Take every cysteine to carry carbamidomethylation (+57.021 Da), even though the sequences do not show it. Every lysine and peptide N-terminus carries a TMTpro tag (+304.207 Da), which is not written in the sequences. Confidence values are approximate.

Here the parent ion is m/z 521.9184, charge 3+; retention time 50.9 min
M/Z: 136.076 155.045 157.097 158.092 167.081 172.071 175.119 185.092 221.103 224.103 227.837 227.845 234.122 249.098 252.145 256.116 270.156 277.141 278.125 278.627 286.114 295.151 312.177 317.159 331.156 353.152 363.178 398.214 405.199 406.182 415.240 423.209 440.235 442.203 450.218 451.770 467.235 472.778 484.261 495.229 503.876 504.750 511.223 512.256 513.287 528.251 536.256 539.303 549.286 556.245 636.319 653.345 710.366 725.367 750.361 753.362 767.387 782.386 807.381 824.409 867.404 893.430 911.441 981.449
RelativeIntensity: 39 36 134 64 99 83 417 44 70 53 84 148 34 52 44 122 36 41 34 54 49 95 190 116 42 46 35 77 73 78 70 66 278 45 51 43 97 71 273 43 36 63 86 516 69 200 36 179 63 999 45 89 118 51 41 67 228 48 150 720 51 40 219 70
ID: GNPS[Phospho]GGGNVQHR
Assignment confidence: near certain, 99%
Calculated mass: 1562.7276 Da; Precursor mass error: +3.7 ppm; Bonds covered: 8 of 11; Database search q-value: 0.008; Source protein: RNA-binding protein EWS (EWSR1, Q01844); Species: Homo sapiens; Neutral mass: 1562.733 Da; Order taken from the database: G1-S4
Peak assignments: 158.092 = y1-NH3 | 172.071 = int(GGG) | 175.119 = y1 | 270.156 = y4^2 | 286.114 = int(GGGN) | 295.151 = y2-NH3 | 312.177 = y2 | 423.209 = y3-NH3 | 440.235 = y3 | 539.303 = y4 | 636.319 = y5-NH3 | 653.345 = y5 | 710.366 = y6 | 750.361 = y7-NH3 | 767.387 = y7 | 807.381 = y8-NH3 | 824.409 = y8 | 893.430 = y9-H3PO4

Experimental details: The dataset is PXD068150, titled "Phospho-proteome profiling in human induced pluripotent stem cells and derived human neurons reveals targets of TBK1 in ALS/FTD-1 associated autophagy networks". The biological material was derived from Homo sapiens. The sample: method: TMTpro 18-plex, Orbitrap HCD MS2. Proteolysis was carried out with trypsin. Spectra were acquired by HCD fragmentation.